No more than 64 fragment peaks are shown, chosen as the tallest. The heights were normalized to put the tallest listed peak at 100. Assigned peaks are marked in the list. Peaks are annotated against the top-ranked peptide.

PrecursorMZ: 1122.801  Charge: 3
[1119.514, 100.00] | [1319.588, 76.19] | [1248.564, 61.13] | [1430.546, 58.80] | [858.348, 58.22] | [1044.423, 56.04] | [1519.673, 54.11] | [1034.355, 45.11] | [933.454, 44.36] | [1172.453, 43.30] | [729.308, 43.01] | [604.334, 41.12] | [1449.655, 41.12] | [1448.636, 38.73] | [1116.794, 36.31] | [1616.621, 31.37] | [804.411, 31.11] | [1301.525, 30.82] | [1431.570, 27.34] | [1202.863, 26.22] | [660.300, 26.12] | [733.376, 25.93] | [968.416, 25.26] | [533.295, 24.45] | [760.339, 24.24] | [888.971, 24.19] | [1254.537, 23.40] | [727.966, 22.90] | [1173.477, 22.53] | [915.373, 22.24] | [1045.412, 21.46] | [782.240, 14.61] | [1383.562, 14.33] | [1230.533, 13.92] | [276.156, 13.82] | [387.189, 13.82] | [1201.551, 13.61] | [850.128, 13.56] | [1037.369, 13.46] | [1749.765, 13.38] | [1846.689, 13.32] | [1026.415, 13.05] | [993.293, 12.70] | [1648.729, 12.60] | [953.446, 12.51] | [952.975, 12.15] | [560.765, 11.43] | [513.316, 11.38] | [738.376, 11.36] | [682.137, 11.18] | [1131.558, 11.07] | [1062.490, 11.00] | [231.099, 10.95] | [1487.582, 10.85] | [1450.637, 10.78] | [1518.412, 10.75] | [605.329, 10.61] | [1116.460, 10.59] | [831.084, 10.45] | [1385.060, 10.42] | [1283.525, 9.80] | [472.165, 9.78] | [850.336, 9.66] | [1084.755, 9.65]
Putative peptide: no reliable match
Neutral mass: 3365.381 Da

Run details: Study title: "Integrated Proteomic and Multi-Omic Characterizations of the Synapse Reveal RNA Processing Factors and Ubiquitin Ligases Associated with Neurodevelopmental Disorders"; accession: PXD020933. The study's record names Homo sapiens and Mus musculus. The study maps the composition of the excitatory synapse by proteomics of postsynaptic density (PSD) preparations from human iPSC-derived induced neurons and third-trimester fetal human cortex. It also maps the interactors of the neurodevelopmental disorder proteins CUL3 and DDX3X by immunoprecipitation from adult mouse cortex, with IgG as control. Enzyme: trypsin. Fragment spectra were generated by HCD and measured on Q Exactive.